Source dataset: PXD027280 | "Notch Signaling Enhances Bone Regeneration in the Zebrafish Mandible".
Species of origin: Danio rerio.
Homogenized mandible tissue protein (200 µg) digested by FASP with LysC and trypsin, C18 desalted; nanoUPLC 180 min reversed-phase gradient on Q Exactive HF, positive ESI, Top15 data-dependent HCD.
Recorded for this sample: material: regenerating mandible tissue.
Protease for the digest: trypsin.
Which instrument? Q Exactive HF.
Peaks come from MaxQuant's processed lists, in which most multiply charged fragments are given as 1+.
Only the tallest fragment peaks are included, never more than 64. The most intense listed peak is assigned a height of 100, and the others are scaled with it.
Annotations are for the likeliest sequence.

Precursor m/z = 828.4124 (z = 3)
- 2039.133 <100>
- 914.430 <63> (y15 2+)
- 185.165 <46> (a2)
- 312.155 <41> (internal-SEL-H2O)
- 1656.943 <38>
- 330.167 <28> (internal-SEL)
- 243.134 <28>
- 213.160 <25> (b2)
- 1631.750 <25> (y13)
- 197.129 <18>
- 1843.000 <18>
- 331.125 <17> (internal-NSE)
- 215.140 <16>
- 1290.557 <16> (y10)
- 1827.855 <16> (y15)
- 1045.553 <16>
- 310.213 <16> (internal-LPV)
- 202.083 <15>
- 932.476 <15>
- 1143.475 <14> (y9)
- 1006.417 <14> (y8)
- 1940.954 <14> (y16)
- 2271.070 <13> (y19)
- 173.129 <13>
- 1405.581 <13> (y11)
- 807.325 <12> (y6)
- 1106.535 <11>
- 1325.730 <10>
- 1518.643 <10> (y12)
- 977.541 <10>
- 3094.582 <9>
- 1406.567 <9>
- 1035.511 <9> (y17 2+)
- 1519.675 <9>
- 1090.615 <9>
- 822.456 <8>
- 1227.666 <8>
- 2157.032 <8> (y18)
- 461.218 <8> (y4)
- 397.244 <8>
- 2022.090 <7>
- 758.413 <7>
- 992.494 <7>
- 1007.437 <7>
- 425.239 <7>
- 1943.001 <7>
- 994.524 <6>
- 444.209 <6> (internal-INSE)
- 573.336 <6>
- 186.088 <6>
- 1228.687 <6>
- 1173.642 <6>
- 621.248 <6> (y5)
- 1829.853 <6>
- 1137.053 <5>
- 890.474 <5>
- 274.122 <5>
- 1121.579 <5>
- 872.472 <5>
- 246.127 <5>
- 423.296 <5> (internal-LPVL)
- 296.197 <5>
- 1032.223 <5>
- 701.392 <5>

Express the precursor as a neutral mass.
2482.215 Da [(m/z − 1.00728) × 3].

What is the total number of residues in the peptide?
21 amino acid residues.

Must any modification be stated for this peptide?
Yes; carbamidomethylation on C17 and carbamidomethylation on C20.

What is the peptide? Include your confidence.
VINSELPVLIDFHAQWC(cam)GPC(cam)K [0.99]

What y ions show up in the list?
y4, y5, y6, y8, y9, y10, y11, y12, y13, y15, y16, y17, y18 and y19.

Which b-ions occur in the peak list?
b2.

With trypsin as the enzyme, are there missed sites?
The peptide contains none.